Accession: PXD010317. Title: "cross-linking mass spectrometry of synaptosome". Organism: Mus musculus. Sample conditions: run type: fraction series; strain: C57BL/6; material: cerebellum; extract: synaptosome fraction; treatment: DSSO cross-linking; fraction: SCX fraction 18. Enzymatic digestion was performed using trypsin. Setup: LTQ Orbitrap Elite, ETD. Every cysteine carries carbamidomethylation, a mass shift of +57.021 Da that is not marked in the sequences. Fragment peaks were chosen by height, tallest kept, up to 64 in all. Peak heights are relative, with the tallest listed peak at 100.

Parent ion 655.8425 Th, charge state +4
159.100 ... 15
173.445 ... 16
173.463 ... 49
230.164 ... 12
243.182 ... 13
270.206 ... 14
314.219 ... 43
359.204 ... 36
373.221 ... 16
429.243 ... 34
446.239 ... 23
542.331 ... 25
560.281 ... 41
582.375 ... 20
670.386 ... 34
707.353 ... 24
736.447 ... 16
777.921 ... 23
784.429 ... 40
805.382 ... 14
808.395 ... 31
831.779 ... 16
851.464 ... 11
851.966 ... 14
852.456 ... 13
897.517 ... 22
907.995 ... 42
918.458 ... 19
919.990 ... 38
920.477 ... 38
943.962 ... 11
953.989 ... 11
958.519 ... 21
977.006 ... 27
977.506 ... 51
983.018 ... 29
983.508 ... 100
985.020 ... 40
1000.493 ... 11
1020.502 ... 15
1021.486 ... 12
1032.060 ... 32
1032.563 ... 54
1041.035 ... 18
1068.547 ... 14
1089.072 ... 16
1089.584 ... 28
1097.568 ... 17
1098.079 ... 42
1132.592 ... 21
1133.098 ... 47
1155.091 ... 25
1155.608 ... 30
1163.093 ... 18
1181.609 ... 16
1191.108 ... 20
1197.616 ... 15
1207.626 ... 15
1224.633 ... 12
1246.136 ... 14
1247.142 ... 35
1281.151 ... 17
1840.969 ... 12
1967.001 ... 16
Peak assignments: 582.375 -> c(5) | 736.447 -> c(7) | 373.221 -> z(3) | 1181.609 -> c(21)(2+) | 1020.502 -> z(18)(2+) | 1207.626 -> c(11) | 1246.136 -> c(22)(2+) | 1224.633 -> z(22)(2+)
Top hit: RTPPLGPMPNEDIDVSNLERLEK - high
Mods: none
Calculated monoisotopic mass: 2619.3327 Da
Precursor mass error: +3.1 ppm
Explained intensity: 8%
Bond coverage: 7 of 22
Species: Mus musculus
Observed mass: 2619.341 Da
Order not shown by the fragments: T2-L5, G6-P7, M8-E11, D12-R20